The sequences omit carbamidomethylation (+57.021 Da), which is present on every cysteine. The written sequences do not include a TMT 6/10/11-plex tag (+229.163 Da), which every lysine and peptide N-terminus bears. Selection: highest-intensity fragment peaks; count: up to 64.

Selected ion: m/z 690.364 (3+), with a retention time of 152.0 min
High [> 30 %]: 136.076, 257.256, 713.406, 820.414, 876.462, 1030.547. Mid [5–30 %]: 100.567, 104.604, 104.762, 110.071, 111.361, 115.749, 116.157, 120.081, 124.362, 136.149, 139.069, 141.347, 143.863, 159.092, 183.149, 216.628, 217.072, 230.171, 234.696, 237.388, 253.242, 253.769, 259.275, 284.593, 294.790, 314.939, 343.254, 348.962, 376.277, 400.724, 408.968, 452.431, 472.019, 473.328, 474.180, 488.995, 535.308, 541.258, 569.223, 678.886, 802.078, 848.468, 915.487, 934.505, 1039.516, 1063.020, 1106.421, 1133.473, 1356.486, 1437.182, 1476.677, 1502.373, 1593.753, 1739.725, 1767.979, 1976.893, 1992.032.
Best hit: LPTGDYYPINTEITSR
Confidence in the match: fairly high
Other contenders: nothing close
Modifications: only the fixed ones; Monoisotopic mass: 2068.0680 Da; Backbone bonds with an ion: 5 of 15; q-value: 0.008; Protein's organism: Mytilus galloprovincialis; Measured neutral mass: 2068.070 Da; Order not shown by the fragments: P2-D5, P8-I9, N10-R16
Explained peaks: b5 at 713.406 | imm. Y at 136.076 | y9 at 1030.547 | b6 at 876.462 | y7 at 820.414 | intact tag at 230.171 | b1 at 343.254 | b7 at 1039.516 | a6 at 848.468 | y8-H2O at 915.487

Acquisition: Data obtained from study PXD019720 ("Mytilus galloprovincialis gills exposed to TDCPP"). The sample was prepared from Mytilus galloprovincialis. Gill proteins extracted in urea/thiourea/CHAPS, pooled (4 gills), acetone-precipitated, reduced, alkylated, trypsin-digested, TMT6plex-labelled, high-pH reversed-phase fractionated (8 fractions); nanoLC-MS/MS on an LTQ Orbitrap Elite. Experimental condition: run type: fraction series; material: gills; mixed conditions: control, solvent control (acetone) and TDCPP 10 µg/L at 7 and 28 days; extract: high pH reversed-phase peptide fraction; fraction: fraction 4. Protease used: trypsin. Spectra were acquired on LTQ Orbitrap Elite.